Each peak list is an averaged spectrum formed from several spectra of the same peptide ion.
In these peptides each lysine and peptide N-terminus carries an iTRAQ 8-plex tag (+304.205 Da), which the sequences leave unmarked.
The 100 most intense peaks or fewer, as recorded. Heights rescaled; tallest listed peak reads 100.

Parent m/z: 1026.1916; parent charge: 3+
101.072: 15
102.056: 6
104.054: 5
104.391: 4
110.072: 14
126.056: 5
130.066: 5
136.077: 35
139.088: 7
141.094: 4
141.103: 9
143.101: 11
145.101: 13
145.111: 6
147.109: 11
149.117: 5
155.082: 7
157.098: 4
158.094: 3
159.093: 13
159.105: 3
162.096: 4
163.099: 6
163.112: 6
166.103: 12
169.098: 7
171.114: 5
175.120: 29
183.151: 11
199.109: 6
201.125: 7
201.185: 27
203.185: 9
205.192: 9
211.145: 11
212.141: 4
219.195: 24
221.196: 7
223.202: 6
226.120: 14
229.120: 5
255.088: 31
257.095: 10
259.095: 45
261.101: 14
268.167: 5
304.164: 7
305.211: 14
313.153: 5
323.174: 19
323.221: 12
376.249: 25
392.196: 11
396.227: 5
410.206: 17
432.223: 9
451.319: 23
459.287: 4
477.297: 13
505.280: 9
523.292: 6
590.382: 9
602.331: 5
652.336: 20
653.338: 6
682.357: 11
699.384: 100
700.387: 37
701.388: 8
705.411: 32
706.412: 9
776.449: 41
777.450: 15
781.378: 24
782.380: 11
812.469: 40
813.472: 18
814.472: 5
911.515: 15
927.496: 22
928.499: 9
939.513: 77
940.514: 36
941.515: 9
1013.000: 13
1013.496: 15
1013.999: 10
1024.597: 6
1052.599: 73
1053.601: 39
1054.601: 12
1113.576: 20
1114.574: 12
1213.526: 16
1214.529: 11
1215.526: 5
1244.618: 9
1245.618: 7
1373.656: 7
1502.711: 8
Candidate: ATIDAYIPPQSLEEMWDIPGLQER
Match confidence: almost certain, 99%
Monoisotopic mass: 3075.5530 Da | Explained intensity: 73% | Bonds covered: 18 of 23 | Organism: Escherichia coli | Residues the ladder does not order: P8-L12, G20-L21
Peak identities:
m/z 101.072: Q immonium
m/z 102.056: E immonium
m/z 104.054: M immonium
m/z 136.077: Y immonium
m/z 155.082: int. PG
m/z 158.094: y1-NH3
m/z 159.093: W immonium
m/z 171.114: int. GL
m/z 175.120: y1
m/z 183.151: int. IP-CO
m/z 201.125: int. SL
m/z 211.145: int. IP
m/z 226.120: int. PQ
m/z 229.120: int. ID
m/z 259.095: int. EE
m/z 268.167: int. IPG
m/z 304.164: y2
m/z 305.211: intact tag
m/z 313.153: int. PQS
m/z 323.174: int. PPQ
m/z 376.249: b1
m/z 396.227: int. PGLQ
m/z 410.206: int. PPQS
m/z 432.223: y3
m/z 459.287: b2-H2O
m/z 477.297: b2
m/z 523.292: int. PPQSL
m/z 590.382: b3
m/z 602.331: y5
m/z 652.336: int. PPQSLE
m/z 653.338: int. PPQSLE isotope
m/z 682.357: y6-NH3
m/z 699.384: y6
m/z 700.387: y6 isotope
m/z 701.388: y6 2nd isotope
m/z 705.411: b4
m/z 706.412: b4 isotope
m/z 776.449: b5
m/z 777.450: b5 isotope
m/z 812.469: y7
m/z 813.472: y7 isotope
m/z 814.472: y7 2nd isotope
m/z 911.515: a6
m/z 927.496: y8
m/z 928.499: y8 isotope
m/z 939.513: b6
m/z 940.514: b6 isotope
m/z 941.515: b6 2nd isotope
m/z 1013.000: y17²⁺
m/z 1013.496: y17²⁺ isotope
m/z 1013.999: y17²⁺ 2nd isotope
m/z 1024.597: a7
m/z 1052.599: b7
m/z 1053.601: b7 isotope
m/z 1054.601: b7 2nd isotope
m/z 1113.576: y9
m/z 1114.574: y9 isotope
m/z 1244.618: y10
m/z 1245.618: y10 isotope
m/z 1373.656: y11
m/z 1502.711: y12

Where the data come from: The specimen is from Escherichia coli. Fragmentation mode: HCD.